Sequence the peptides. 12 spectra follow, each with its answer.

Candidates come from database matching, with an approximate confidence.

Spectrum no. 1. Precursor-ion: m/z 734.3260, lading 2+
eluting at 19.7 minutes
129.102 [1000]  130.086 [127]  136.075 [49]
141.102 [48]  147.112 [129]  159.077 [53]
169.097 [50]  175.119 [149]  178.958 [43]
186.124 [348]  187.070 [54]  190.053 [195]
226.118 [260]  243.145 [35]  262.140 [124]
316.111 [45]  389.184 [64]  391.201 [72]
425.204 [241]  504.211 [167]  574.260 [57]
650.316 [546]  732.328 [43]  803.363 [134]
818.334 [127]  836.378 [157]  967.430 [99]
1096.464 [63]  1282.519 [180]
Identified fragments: 147.112 y1, 262.140 y2, 425.204 y3, 650.316 y5, 836.378 y7, 967.430 y8, 1096.464 y9, 1282.519 y11, 186.124 b2, 243.145 b3, 818.334 b8, 129.102 y1-18, 130.086 y1-17, 169.097 b2-17, 226.118 b3-17, 159.077 internal GE-28, 187.070 internal GE, 389.184 internal PQY, 504.211 internal PQYD, 136.075 immonium Y
Suggested sequence: GKGEEMGEPQYDK - almost certain, 99%

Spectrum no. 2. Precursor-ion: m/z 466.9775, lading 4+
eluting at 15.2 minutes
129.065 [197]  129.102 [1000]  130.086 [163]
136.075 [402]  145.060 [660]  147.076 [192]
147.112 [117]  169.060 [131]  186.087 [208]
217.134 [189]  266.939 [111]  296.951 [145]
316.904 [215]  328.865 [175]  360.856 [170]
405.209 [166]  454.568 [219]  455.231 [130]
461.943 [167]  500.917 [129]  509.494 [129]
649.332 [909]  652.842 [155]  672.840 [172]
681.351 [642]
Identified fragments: 147.112 y1, 405.209 y4, 649.332 y6, 652.842 y12^2, 681.351 y13^2, 454.568 y13^3, 145.060 b2, 129.102 y1-18, 130.086 y1-17, 672.840 y13-17^2, 186.087 internal GQ
Suggested sequence: SGGQSSGGNNNKKPFNSGK - highly likely, 90%

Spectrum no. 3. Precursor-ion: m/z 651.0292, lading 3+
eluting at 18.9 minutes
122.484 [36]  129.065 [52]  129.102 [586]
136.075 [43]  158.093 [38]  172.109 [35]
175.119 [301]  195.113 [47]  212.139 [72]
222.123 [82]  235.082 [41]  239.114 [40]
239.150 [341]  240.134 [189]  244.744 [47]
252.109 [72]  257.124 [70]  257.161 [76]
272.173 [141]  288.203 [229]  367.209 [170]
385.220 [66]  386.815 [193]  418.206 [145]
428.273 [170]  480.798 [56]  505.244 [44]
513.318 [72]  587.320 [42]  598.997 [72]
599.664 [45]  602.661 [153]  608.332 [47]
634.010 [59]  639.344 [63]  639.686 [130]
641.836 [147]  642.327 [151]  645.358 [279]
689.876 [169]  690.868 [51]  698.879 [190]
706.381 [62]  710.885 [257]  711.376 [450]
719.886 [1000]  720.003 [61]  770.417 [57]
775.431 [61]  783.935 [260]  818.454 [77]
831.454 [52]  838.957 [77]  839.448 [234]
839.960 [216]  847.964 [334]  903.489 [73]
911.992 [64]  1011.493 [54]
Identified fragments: 175.119 y1, 272.173 y2, 428.273 y3, 719.886 y14^2, 783.935 y15^2, 847.964 y16^2, 911.992 y17^2, 608.332 y17^3, 257.161 b2, 385.220 b3, 513.318 b4, 158.093 y1-17, 710.885 y14-18^2, 711.376 y14-17^2, 838.957 y16-18^2, 839.448 y16-17^2, 903.489 y17-17^2, 239.150 b2-18, 240.134 b2-17, 367.209 b3-18, 831.454 b16-18^2, 645.358 parent-17^3, 257.124 internal QQ
Suggested sequence: KQQKPLGRPFGGGGDRPR - highly likely, 90%
Protein match: Small ribosomal subunit protein eS10y (RPS10B, Q9FFS8)
Location: 94-111

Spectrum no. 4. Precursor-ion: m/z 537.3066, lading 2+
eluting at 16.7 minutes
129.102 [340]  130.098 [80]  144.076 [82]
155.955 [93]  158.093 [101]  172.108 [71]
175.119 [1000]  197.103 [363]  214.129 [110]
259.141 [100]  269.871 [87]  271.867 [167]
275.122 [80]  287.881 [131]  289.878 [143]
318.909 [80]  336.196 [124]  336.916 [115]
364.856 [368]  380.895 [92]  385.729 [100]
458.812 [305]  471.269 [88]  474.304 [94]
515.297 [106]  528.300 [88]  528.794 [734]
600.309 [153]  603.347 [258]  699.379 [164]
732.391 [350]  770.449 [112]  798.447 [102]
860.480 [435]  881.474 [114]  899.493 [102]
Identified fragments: 175.119 y1, 474.304 y4, 603.347 y5, 732.391 y6, 860.480 y7, 214.129 b2, 471.269 b4, 600.309 b5, 699.379 b6, 798.447 b7, 899.493 b8, 158.093 y1-17, 259.141 y2-17, 197.103 b2-17, 770.449 a7, 528.300 parent-18^2, 528.794 parent-17^2
Suggested sequence: GRKEEVVTR - almost certain, 99%

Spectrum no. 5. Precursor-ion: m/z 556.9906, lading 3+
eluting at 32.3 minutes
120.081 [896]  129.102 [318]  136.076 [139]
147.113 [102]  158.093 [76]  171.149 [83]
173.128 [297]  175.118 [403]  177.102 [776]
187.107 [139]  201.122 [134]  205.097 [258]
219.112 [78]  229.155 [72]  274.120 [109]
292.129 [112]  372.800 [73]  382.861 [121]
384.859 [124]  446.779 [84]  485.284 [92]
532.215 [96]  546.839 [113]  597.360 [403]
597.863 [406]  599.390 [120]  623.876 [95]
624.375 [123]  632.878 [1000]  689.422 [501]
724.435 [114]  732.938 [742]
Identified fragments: 175.118 y1, 599.390 y5, 446.779 y7^2, 546.839 y9^2, 597.360 y10^2, 632.878 y11^2, 689.422 y12^2, 732.938 y13^2, 205.097 b2, 292.129 b3, 158.093 y1-17, 623.876 y11-18^2, 274.120 b3-18, 177.102 a2, 173.128 internal SL-28, 201.122 internal SL, 120.081 immonium F, 597.863 y10^2 13C, 624.375 y11-18^2 13C
Suggested sequence: GFSLATSIHRPILTR - almost certain, 99%

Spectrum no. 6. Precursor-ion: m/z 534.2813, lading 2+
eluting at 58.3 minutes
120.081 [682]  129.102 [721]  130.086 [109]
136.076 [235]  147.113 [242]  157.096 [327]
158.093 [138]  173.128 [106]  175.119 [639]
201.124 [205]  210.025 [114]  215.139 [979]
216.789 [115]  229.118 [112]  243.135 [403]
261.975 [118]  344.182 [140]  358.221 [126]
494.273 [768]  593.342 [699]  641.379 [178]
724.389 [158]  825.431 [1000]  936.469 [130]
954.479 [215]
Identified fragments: 175.119 y1, 494.273 y4, 593.342 y5, 724.389 y6, 825.431 y7, 954.479 y8, 243.135 b2, 344.182 b3, 158.093 y1-17, 936.469 y8-18, 215.139 a2, 129.102 internal VG-28, 157.096 internal VG, 136.076 immonium Y
Suggested sequence: LETMVGVYR - almost certain, 99%

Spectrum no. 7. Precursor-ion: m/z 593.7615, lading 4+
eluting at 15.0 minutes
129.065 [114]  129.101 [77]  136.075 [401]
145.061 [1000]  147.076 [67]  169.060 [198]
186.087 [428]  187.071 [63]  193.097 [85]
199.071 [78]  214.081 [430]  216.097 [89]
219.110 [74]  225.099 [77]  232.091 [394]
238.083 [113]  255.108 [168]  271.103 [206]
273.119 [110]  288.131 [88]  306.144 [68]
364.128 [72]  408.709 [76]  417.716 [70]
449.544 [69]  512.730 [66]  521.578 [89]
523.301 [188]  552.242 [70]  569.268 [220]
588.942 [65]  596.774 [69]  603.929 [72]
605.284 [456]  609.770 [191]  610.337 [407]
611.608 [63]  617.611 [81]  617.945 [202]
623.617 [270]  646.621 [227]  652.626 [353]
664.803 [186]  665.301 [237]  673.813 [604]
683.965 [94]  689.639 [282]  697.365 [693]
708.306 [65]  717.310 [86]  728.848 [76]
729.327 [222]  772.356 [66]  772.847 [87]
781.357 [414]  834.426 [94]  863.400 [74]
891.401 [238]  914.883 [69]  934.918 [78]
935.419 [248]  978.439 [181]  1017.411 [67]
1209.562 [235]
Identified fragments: 523.301 y4, 610.337 y5, 697.365 y6, 834.426 y7, 417.716 y7^2, 1209.562 y12, 605.284 y12^2, 673.813 y13^2, 449.544 y13^3, 781.357 y15^2, 891.401 y17^2, 934.918 y18^2, 623.617 y18^3, 978.439 y19^2, 652.626 y19^3, 145.061 b2, 232.091 b3, 129.101 y1-18, 408.709 y7-18^2, 596.774 y12-17^2, 664.803 y13-18^2, 665.301 y13-17^2, 728.848 y14-18^2, 729.327 y14-17^2, 772.356 y15-18^2, 772.847 y15-17^2, 214.081 b3-18, 271.103 b4-18, 186.087 internal GQ, 216.097 internal QS, 225.099 internal SH, 255.108 internal SGQ-18, 273.119 internal SGQ, 136.075 immonium Y
Suggested sequence: SGSGQSSGYSQHGSGSSHSSGYRK - almost certain, 99%
Protein match: Hornerin (HRNR, Q86YZ3)
Location: 705-728

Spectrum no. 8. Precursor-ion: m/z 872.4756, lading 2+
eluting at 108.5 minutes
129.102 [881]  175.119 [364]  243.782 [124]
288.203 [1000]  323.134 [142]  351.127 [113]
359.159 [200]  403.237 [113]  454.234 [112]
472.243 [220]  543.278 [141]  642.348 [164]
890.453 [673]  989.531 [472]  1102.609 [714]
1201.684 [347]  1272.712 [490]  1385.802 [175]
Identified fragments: 175.119 y1, 288.203 y2, 403.237 y3, 890.453 y8, 989.531 y9, 1102.609 y10, 1201.684 y11, 1272.712 y12, 1385.802 y13, 359.159 b3, 472.243 b4, 543.278 b5, 642.348 b6, 454.234 b4-18
Suggested sequence: DDKIAVLVGTITDDLR - almost certain, 99%

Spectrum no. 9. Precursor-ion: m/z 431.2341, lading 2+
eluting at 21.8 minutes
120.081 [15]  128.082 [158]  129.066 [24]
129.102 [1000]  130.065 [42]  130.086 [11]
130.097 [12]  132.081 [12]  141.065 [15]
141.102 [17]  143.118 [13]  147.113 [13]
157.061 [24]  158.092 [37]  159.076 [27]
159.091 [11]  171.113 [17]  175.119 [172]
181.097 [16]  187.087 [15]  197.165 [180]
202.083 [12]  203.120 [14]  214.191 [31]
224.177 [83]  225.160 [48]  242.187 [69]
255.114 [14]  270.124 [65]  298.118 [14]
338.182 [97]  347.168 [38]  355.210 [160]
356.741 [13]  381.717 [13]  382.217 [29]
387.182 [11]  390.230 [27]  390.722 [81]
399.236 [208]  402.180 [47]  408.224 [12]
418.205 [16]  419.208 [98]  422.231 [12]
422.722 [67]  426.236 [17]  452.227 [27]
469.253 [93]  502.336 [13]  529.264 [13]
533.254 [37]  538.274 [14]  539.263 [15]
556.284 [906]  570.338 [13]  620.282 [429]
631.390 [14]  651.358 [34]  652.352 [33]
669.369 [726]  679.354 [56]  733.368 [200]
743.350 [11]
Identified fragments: 175.119 y1, 419.208 y3, 533.254 y4, 620.282 y5, 733.368 y6, 242.187 b2, 158.092 y1-17, 355.210 y3-64, 402.180 y3-17, 469.253 y4-64, 556.284 y5-64, 669.369 y6-64, 224.177 b2-18, 225.160 b2-17, 426.236 b4-17, 214.191 a2, 399.236 parent-64^2, 422.231 parent-18^2, 422.722 parent-17^2
Suggested sequence: KLSNPM(+15.99)R - almost certain, 99%

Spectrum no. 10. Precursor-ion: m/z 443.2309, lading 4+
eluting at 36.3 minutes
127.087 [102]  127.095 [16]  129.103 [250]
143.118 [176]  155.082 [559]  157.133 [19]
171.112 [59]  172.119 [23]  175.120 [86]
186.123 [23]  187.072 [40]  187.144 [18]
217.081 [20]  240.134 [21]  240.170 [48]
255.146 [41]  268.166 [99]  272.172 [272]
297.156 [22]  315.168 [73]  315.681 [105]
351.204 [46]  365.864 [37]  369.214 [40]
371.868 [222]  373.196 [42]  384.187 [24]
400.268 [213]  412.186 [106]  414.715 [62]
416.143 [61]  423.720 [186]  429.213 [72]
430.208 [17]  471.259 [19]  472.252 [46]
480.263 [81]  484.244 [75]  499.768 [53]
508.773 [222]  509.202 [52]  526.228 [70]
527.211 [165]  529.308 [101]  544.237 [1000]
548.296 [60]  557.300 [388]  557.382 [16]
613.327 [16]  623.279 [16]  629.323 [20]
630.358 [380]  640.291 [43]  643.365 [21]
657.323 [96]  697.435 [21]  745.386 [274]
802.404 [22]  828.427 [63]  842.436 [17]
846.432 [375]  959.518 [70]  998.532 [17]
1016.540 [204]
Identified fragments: 175.120 y1, 272.172 y2, 400.268 y3, 529.308 y4, 630.358 y5, 315.681 y5^2, 745.386 y6, 373.196 y6^2, 846.432 y7, 423.720 y7^2, 959.518 y8, 480.263 y8^2, 1016.540 y9, 508.773 y9^2, 557.300 y10^2, 371.868 y10^3, 186.123 b2, 315.168 b3, 429.213 b4, 544.237 b5, 657.323 b6, 255.146 y2-17, 613.327 y5-17, 828.427 y7-18, 414.715 y7-18^2, 471.259 y8-18^2, 998.532 y9-18, 499.768 y9-18^2, 548.296 y10-18^2, 297.156 b3-18, 412.186 b4-17, 526.228 b5-18, 527.211 b5-17, 640.291 b6-17, 629.323 a6, 127.087 internal PG-28, 143.118 internal GL-28, 155.082 internal PG, 171.112 internal GL, 187.072 internal GE, 217.081 internal TD, 268.166 internal LPG, 369.214 internal PGLT, 416.143 internal GEND, 484.244 internal PGLTD
Suggested sequence: KGENDLPGLTDTEKPR - almost certain, 99%

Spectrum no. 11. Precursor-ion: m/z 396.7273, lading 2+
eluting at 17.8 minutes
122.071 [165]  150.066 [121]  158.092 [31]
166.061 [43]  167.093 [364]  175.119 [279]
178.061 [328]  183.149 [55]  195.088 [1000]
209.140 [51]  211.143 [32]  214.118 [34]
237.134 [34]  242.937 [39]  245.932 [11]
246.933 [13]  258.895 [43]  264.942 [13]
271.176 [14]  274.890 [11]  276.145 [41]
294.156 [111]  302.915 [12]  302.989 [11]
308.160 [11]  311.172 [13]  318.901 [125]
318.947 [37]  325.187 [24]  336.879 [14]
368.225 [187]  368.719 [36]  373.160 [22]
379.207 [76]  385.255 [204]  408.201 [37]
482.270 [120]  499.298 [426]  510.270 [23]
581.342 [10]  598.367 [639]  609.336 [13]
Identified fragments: 175.119 y1, 385.255 y3, 499.298 y4, 598.367 y5, 195.088 b2, 294.156 b3, 408.201 b4, 158.092 y1-17, 271.176 y2-17, 368.225 y3-17, 482.270 y4-17, 581.342 y5-17, 276.145 b3-18, 167.093 a2, 183.149 internal PI-28, 209.140 internal HV-28, 211.143 internal PI, 214.118 internal VN, 237.134 internal HV, 311.172 internal VNP, 325.187 internal NPI
Suggested sequence: GHVNPIR - almost certain, 99%

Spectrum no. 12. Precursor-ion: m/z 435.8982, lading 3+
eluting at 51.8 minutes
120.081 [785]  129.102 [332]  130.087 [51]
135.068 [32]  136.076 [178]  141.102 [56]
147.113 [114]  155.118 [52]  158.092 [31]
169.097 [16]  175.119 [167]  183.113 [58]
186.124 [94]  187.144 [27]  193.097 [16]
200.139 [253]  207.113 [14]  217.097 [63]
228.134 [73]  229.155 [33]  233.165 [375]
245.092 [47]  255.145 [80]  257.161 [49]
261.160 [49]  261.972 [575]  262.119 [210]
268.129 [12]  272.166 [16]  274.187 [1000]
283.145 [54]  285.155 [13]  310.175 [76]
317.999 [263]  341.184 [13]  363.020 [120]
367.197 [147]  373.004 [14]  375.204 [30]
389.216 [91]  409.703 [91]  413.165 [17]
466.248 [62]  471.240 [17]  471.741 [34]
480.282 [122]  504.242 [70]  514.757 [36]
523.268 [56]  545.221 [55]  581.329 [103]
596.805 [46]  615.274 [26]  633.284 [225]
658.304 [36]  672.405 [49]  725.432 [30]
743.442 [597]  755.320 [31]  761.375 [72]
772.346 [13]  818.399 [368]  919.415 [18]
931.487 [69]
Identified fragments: 175.119 y1, 274.187 y2, 389.216 y3, 504.242 y4, 633.284 y5, 761.375 y6, 818.399 y7, 409.703 y7^2, 931.487 y8, 466.248 y8^2, 523.268 y9^2, 596.805 y10^2, 261.160 b2, 375.204 b3, 158.092 y1-17, 257.161 y2-17, 615.274 y5-18, 514.757 y9-17^2, 233.165 a2, 186.124 internal GK, 200.139 internal NL-28, 228.134 internal NL, 262.119 internal FN, 285.155 internal NLG, 120.081 immonium F
Suggested sequence: LFNLGKEDDVR - almost certain, 99%
Protein match: Small ribosomal subunit protein eS6y (RPS6B, P51430)
Location: 146-156

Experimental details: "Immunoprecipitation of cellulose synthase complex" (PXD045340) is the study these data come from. The sample derives from Arabidopsis thaliana. Conditions of this sample: material: seedlings; genotype: expressing LTi6b-GFP; treatment: control bait LTi6b-GFP; time: 10 days old; extract: GFP-Trap immunoprecipitation, on-bead trypsin digest. Proteins were digested with trypsin. The instrument in this experiment was Q Exactive; ions were fragmented by HCD.